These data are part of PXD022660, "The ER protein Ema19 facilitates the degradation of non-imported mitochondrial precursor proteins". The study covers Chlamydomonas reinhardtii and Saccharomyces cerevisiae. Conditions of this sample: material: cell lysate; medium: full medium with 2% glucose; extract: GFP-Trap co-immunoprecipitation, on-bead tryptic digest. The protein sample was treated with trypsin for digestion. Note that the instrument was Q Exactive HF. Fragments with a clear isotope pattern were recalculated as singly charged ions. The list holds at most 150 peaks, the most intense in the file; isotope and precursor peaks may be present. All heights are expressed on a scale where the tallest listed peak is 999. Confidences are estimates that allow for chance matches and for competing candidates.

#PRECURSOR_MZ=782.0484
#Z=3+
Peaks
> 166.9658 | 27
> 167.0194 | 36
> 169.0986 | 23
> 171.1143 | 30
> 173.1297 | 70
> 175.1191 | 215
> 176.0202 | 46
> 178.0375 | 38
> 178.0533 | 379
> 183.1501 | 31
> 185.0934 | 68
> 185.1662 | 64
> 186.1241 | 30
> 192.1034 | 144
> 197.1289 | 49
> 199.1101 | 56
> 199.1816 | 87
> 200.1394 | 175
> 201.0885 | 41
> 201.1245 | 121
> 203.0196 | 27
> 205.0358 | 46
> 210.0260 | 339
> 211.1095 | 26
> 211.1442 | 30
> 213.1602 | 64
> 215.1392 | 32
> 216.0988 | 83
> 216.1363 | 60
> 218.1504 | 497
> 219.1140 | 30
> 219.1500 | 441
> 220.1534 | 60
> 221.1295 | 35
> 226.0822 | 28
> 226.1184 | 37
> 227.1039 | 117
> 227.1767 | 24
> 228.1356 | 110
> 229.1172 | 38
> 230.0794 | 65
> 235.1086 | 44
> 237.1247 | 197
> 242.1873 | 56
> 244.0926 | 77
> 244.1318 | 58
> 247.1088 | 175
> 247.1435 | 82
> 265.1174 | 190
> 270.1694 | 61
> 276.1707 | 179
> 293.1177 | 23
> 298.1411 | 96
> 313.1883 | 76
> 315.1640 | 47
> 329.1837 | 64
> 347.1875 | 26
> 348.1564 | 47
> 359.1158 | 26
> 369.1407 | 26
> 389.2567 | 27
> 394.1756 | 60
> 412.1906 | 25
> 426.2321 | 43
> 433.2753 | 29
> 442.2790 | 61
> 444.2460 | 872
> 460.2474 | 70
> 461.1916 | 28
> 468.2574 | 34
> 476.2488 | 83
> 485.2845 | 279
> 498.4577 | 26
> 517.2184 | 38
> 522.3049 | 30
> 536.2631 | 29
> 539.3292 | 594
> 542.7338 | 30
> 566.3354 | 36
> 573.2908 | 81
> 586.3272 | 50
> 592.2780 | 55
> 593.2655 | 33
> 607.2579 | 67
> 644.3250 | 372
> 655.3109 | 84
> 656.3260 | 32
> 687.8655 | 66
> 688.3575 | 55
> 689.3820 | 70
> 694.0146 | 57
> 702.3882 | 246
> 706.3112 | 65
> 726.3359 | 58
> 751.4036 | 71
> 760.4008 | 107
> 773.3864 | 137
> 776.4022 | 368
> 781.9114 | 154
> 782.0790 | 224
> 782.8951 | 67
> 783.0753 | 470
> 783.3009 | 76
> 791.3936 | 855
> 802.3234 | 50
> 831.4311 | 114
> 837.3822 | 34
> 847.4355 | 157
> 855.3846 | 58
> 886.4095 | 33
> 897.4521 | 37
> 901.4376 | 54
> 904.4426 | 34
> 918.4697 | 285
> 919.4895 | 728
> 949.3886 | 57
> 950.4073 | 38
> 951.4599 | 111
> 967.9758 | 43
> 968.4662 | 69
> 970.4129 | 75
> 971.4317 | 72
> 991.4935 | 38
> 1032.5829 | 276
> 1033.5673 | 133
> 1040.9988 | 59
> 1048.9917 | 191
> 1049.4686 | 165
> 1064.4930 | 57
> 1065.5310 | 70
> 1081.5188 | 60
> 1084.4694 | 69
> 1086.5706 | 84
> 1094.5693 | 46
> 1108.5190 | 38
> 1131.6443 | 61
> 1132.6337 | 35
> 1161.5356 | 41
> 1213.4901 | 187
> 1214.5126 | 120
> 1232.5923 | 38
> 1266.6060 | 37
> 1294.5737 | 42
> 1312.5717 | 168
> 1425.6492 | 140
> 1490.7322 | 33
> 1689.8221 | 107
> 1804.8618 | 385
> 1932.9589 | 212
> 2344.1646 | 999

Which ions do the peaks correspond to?
185.1662: internal-VI-CO
199.1101: internal-EP-CO
200.1394: y2-H2O
201.0885: internal-AE
201.1245: y2-NH3
211.1095: internal-EV-H2O
213.1602: internal-VI
216.0988: internal-NE-CO
216.1363: internal-KD-CO
218.1504: y2
219.1140: internal-FA
226.0822: internal-NE-H2O
227.1039: internal-EP
229.1172: internal-EV
230.0794: internal-DN
237.1247: a2
242.1873: internal-IK
244.0926: internal-NE
244.1318: internal-KD
247.1088: b2-H2O
265.1174: b2
276.1707: internal-FK
298.1411: internal-AEP
315.1640: internal-KDA
329.1837: y3-H2O
347.1875: y3
348.1564: internal-FAE
389.2567: internal-IKF
394.1756: b3-H2O
412.1906: b3
426.2321: y4-H2O
444.2460: y4
460.2474: y8²⁺
476.2488: internal-KFAE
542.7338: b9²⁺
566.3354: y10²⁺
573.2908: y5
607.2579: b10²⁺
644.3250: y6
655.3109: b5
687.8655: y12²⁺
694.0146: y18³⁺
726.3359: b6
773.3864: y7-H2O
791.3936: y7
837.3822: b7-H2O
855.3846: b7
919.4895: y8
970.4129: b8
1032.5829: y9
1084.4694: b9
1131.6443: y10
1213.4901: b10
1294.5737: b11-H2O
1312.5717: b11
1425.6492: b12
1689.8221: y15
1804.8618: y16
1932.9589: y17

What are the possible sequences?
YTFKDAEDNEVIKFAEPEAK
Chance of being right: 0.99
Alternative assignments: nothing close